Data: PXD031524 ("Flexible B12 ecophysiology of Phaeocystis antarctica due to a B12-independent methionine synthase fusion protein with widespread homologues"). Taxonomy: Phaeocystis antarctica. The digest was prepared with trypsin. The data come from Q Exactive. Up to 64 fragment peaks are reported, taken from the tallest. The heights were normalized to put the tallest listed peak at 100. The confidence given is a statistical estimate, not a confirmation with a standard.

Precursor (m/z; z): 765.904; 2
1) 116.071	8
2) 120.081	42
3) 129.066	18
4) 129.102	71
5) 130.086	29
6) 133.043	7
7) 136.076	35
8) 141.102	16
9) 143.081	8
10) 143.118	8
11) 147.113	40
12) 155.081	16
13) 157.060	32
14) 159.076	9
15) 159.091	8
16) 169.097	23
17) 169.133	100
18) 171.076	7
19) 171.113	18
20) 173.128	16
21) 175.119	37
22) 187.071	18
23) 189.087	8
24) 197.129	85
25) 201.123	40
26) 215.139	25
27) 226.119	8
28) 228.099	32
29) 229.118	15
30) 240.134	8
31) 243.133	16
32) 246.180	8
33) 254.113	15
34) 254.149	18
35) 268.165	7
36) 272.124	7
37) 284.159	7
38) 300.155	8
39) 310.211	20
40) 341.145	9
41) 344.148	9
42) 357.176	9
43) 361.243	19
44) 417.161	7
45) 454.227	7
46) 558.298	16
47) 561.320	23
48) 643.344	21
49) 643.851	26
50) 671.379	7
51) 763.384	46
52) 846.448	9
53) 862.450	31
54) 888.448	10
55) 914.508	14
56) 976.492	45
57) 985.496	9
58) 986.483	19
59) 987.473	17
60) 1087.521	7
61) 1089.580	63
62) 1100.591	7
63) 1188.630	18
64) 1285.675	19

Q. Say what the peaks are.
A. 147.113: y1, 361.243: y3, 561.320: y5, 763.384: y7, 862.450: y8, 976.492: y9, 1089.580: y10, 1188.630: y11, 1285.675: y12, 643.344: y12^2+, 129.102: y1-H2O, 130.086: y1-NH3, 157.060: b2-H2O, 228.099: b3-H2O, 268.165: int. APV, 310.211: int. PVL, 417.161: int. DAET, 643.851: y12^2+ iso1

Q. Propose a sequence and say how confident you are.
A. SSAPVLNVSDAETLK
Estimated confidence: 0.99

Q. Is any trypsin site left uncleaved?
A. Zero missed sites.